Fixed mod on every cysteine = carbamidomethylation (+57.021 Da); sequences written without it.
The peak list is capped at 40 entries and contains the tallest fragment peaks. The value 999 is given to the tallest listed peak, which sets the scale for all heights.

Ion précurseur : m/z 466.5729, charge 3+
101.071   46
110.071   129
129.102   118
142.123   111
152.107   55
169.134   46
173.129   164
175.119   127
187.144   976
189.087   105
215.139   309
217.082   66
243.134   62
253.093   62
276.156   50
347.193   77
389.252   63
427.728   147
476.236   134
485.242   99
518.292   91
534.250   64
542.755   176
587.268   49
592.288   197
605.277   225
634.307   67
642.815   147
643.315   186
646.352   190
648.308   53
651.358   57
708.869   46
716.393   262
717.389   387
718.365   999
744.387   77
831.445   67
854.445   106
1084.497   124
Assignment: LTVDDHAQETLR, probability 0.99
Modified residues: none
Molecular formula: C58H96N18O22
Theoretical neutral mass: 1396.6947 Da
Mass error: +1.6 ppm
Backbone bonds with an ion: 10 of 11
Protein match: Phosphoglycerate mutase family protein (TGME49_276210, S8GJA5)
Position in protein: 670-681
Protein's organism: Toxoplasma gondii
Precursor neutral mass: 1396.697 Da
Explained peaks: 101.071 = immonium Q, 110.071 = immonium H, 175.119 = y(1), 187.144 = a(2), 215.139 = b(2), 253.093 = int(DH), 389.252 = y(3), 427.728 = y(7)^2, 476.236 = y(8)-H2O^2, 485.242 = y(8)^2, 518.292 = y(4), 542.755 = y(9)^2, 592.288 = y(10)^2, 634.307 = y(11)-NH3^2, 642.815 = y(11)^2, 643.315 = y(11)^2 isotope, 646.352 = y(5), 717.389 = y(6), 854.445 = y(7), 1084.497 = y(9)
Another precursor seems to contribute: TLLEEAEK/2 at m/z 466.75, with 276.156 = y(2), 347.193 = y(3), 605.277 = y(5), 718.365 = y(6), 831.445 = y(7)

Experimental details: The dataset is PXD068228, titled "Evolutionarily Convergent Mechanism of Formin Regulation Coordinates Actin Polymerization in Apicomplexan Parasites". The sample under study is from Toxoplasma gondii ME49. The sample: strain: ME49; extract: in-gel tryptic digest. Digest: trypsin. MS instrument: Orbitrap Eclipse.